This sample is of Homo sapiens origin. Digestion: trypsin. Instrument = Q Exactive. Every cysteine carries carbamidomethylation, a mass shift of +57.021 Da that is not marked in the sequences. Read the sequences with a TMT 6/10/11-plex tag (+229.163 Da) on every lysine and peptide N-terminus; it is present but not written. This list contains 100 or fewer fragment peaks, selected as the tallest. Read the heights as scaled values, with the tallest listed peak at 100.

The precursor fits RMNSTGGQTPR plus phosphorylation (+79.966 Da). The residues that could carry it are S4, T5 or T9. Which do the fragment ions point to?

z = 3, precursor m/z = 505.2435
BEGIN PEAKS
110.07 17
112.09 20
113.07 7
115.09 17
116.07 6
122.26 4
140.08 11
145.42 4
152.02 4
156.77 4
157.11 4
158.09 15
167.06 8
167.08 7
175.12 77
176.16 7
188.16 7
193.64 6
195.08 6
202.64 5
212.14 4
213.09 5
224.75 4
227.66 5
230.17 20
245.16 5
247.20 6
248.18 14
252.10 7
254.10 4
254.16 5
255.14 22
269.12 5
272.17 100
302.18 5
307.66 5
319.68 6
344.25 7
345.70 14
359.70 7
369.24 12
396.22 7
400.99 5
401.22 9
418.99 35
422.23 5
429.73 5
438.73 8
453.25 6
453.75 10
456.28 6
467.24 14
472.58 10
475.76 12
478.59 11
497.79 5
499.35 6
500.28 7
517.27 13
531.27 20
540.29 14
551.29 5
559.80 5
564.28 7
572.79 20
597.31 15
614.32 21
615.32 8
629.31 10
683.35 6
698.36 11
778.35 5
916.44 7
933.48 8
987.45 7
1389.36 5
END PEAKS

The ions b7 2+ at 467.24, b8 2+ at 531.27 and b7 at 933.48 fit T9 and not T5. Putting the modification on T9 matches b7 2+ at 467.24, b8 2+ at 531.27 and b7 at 933.48; putting it on S4 does not. The site turns out to be T9: RMNSTGGQT[+79.9663]PR.

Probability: 99%
Identified fragments: 112.09 R-NH3 immonium, 157.11 y1-H2O, 158.09 y1-NH3, 175.12 y1, 193.64 b1 2+, 230.17 whole tag, 254.16 y2-H2O, 255.14 y2-NH3, 272.17 y2, 307.66 b3-NH3 2+, 359.70 b4 2+, 401.22 b5-H2O 2+, 429.73 b6-H2O 2+, 438.73 b6 2+, 467.24 b7 2+, 472.58 precursor-H3PO4 3+, 500.28 b2-NH3, 531.27 b8 2+, 540.29 y5-H3PO4, 572.79 b9-H3PO4 2+, 597.31 y6-H3PO4, 614.32 b3-NH3, 698.36 y7-H3PO4, 916.44 b7-NH3, 933.48 b7